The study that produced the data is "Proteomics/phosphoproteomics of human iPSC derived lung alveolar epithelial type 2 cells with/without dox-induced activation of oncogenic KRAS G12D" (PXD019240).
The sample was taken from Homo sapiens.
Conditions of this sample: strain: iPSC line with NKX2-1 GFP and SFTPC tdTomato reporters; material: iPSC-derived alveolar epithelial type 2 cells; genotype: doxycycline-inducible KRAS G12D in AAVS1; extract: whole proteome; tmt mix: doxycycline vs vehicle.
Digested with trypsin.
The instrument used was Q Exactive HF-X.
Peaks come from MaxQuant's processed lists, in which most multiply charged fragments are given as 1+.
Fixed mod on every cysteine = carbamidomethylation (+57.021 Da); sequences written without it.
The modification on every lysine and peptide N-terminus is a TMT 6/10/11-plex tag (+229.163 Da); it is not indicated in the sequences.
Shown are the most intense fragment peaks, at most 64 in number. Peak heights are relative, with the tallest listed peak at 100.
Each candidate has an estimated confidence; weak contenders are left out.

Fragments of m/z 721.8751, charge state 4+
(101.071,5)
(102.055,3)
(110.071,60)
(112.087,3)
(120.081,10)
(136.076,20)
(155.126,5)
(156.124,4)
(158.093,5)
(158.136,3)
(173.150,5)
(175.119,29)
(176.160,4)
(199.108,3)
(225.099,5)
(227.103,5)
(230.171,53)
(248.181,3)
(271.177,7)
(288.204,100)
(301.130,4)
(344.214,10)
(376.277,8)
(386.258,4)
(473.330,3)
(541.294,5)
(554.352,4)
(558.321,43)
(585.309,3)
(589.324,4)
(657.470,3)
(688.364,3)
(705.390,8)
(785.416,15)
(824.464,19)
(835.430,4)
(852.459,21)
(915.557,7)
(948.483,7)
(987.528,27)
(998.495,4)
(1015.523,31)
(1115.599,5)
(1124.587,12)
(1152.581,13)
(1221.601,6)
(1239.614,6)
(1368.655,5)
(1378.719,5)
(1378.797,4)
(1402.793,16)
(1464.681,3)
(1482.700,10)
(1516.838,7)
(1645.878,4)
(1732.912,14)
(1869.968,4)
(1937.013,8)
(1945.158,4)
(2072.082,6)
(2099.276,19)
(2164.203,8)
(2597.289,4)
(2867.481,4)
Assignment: RGDFFYHSENPKYPEVGDLR - 99%
PTMs: only the fixed ones
Chemical formula: C126[13C]8H196N32[15N]2O37
Calculated mass: 2883.4710 Da
Backbone bonds with an ion: 14 of 19
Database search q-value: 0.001
Species: Homo sapiens
Observed mass: 2883.471 Da
Stretches of unproven order: R1-G2, P11-K12, E15-D18
Fragment assignments:
Imm-E	102.055
Imm-H	110.071
Imm-R-NH3	112.087
Imm-F	120.081
Imm-Y	136.076
y1-NH3	158.093
y1	175.119
internal-PE-CO	199.108
internal-HS	225.099
internal-PE	227.103
tag ion	230.171
y2-NH3	271.177
y2	288.204
internal-YH	301.130
b3-NH3	541.294
b3	558.321
y6	688.364
b4	705.390
y7	785.416
a5	824.464
b5-NH3	835.430
b5	852.459
y8	948.483
a6	987.528
b6-NH3	998.495
b6	1015.523
a7	1124.587
b7	1152.581
y18++	1221.601
b8	1239.614
b9	1368.655
y10	1402.793
b10-H2O	1464.681
b10	1482.700
y11	1516.838
y12	1645.878
y13	1732.912
y14	1869.968
b12	1937.013
b18	2597.289